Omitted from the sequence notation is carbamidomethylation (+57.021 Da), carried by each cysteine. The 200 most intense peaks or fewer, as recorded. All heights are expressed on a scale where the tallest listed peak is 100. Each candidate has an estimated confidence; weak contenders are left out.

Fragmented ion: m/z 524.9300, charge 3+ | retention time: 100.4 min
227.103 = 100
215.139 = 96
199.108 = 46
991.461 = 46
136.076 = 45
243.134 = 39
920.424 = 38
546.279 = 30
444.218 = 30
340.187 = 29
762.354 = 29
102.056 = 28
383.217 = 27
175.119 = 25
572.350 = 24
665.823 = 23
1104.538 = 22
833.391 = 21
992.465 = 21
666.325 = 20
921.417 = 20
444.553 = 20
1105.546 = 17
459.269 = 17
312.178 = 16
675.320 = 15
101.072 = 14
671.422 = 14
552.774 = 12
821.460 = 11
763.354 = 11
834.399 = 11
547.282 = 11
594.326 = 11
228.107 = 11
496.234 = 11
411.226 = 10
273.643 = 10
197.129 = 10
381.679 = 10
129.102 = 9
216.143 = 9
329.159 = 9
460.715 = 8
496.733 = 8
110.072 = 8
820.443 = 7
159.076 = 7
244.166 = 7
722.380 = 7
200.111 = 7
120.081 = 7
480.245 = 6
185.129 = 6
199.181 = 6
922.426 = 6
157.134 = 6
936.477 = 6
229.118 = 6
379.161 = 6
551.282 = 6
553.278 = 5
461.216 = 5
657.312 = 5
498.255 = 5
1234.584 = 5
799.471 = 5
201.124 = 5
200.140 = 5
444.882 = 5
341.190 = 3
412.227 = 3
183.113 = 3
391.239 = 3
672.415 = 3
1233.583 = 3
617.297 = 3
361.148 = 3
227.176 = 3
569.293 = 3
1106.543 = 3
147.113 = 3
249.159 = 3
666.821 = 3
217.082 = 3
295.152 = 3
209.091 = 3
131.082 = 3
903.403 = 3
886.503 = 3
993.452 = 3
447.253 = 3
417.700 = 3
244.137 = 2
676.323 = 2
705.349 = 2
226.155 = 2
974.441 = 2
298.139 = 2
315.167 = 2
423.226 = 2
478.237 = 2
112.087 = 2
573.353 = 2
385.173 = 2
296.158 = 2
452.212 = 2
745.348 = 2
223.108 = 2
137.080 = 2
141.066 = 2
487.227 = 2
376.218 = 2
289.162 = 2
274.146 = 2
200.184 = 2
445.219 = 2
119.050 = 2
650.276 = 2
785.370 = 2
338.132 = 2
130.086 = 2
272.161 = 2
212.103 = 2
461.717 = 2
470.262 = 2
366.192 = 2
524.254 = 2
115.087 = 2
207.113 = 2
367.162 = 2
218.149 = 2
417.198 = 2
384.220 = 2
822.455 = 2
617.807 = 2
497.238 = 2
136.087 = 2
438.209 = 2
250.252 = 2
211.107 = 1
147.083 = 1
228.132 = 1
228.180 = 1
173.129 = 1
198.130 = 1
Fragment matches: y1 +R at 175.119, y2 +H at 312.178, y3 +A at 383.217, y4 +Y at 546.279, y4(2+) at 273.643, y5 +E at 675.320, y6 +S at 762.354, y6(2+) at 381.679, y7 +A at 833.391, y7(2+) at 417.198, y8 +S at 920.424, y8(2+) at 460.715, y9 +A at 991.461, y9(2+) at 496.234, y10 +I at 1104.538, y10(2+) at 552.774, y11 +Q(deam) at 1233.583, y11(2+) at 617.297, y12(2+) +P at 665.823, y12(3+) at 444.218, b2 +LE at 243.134, b3 +P at 340.187, y2-NH3 at 295.152, y3-NH3 at 366.192, y5-H2O at 657.312, y5-H2O(2+) at 329.159, y8-NH3 at 903.403, y9-NH3 at 974.441, y9-H2O(2+) at 487.227, b7-H2O at 722.380, a2 at 215.139, int(AS-CO) at 131.082, int(AS-H2O) at 141.066, int(IA-CO) at 157.134, int(AS) at 159.076, int(IA) at 185.129, int(EP-CO) at 199.108, int(EP-H2O) at 209.091, int(SE) at 217.082, int(EP) at 227.103, int(IAS) at 272.161, int(PQ(deam)IA) at 411.226, int(PQ(deam)IAS) at 498.255, int(PQ(deam)IASA) at 569.293, imm(E) at 102.056, imm(H) at 110.072, imm(R-NH3) at 112.087, imm(Y) at 136.076, imm(Y) isotope at 137.080, int(EP-CO) isotope at 200.111, a2 isotope at 216.143, int(EP) isotope at 228.107, b2 isotope at 244.137, y4(2+) isotope at 274.146, b3 isotope at 341.190, y3 isotope at 384.220, int(PQ(deam)IA) isotope at 412.227, y12(3+) isotope at 444.553, y8(2+) isotope at 461.216, y8(2+) 2nd isotope at 461.717, y9(2+) isotope at 496.733, y9(2+) 2nd isotope at 497.238, y4 isotope at 547.282, y10(2+) isotope at 553.278, y12(2+) isotope at 666.325, y12(2+) 2nd isotope at 666.821, y5 isotope at 676.323, y6 isotope at 763.354, y7 isotope at 834.399, y9 isotope at 992.465, y10 isotope at 1105.546, y10 2nd isotope at 1106.543
Leading candidate: LEPQ(deam)IASASEYAHR, probability 90%
Modifications: deamidation on Q4
Theoretical neutral mass: 1571.7580 Da
Precursor error: +6.5 ppm
Backbone bonds with an ion: 12 of 13
Protein match: Perilipin-3 (PLIN3, O60664)
Location: 85-98
Neutral mass: 1571.768 Da
Order taken from the database: L1-E2

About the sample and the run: The sample derives from Homo sapiens. Sample conditions: material: cells; extract: HLA class I bound peptides (immunoprecipitation); fraction: SCX fraction 2. How were the ions fragmented? By HCD.